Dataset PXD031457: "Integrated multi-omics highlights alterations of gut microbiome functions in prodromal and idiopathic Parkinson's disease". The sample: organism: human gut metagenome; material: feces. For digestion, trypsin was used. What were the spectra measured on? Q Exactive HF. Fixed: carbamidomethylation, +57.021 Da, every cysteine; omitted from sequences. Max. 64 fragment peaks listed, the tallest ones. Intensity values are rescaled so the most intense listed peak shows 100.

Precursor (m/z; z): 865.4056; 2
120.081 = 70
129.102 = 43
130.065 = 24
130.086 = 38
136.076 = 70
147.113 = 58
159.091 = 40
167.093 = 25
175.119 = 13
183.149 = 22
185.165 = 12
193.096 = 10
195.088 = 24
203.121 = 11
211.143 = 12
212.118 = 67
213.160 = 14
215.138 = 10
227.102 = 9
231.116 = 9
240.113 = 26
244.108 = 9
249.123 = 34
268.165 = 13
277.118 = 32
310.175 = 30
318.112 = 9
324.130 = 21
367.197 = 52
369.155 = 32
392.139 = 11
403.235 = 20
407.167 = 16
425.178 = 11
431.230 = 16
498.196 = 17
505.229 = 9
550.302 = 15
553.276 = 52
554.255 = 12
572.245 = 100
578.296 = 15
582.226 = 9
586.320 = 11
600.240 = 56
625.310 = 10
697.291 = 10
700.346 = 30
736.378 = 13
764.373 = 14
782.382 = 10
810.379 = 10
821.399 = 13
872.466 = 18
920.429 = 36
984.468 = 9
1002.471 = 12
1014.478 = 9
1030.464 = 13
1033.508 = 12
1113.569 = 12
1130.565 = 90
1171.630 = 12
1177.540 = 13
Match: FEEGHPIGYFWGYK, 99%
PTMs: none
Elemental formula: C86H108N18O21
Calculated monoisotopic mass: 1728.7936 Da
Precursor mass error: +1.7 ppm
Backbone bonds with an ion: 9 of 13
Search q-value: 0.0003
Observed mass: 1728.797 Da
Identified fragments:
120.081 = 70 imm(F)
129.102 = 43 y1-H2O
130.065 = 24 ?
130.086 = 38 y1-NH3
136.076 = 70 imm(Y)
147.113 = 58 y1
159.091 = 40 imm(W)
167.093 = 25 GH-CO internal
175.119 = 13 ?
183.149 = 22 PI-CO internal
185.165 = 12 ?
193.096 = 10 ?
195.088 = 24 GH internal
203.121 = 11 ?
211.143 = 12 PI internal
212.118 = 67 ?
213.160 = 14 ?
215.138 = 10 ?
227.102 = 9 ?
231.116 = 9 ?
240.113 = 26 ?
244.108 = 9 WG internal
249.123 = 34 a2
268.165 = 13 PIG internal
277.118 = 32 b2
310.175 = 30 y2
318.112 = 9 ?
324.130 = 21 EGH internal
367.197 = 52 y3
369.155 = 32 ?
392.139 = 11 ?
403.235 = 20 ?
407.167 = 16 WGY internal
425.178 = 11 ?
431.230 = 16 PIGY internal
498.196 = 17 ?
505.229 = 9 ?
550.302 = 15 ?
553.276 = 52 y4
554.255 = 12 ?
572.245 = 100 a5
578.296 = 15 PIGYF internal
582.226 = 9 b5-H2O
586.320 = 11 ?
600.240 = 56 b5
625.310 = 10 ?
697.291 = 10 b6
700.346 = 30 y5
736.378 = 13 ?
764.373 = 14 PIGYFW internal
782.382 = 10 a7
810.379 = 10 b7
821.399 = 13 ?
872.466 = 18 ?
920.429 = 36 y7
984.468 = 9 ?
1002.471 = 12 a9
1014.478 = 9 ?
1030.464 = 13 b9
1033.508 = 12 y8
1113.569 = 12 ?
1130.565 = 90 y9
1171.630 = 12 ?
1177.540 = 13 b10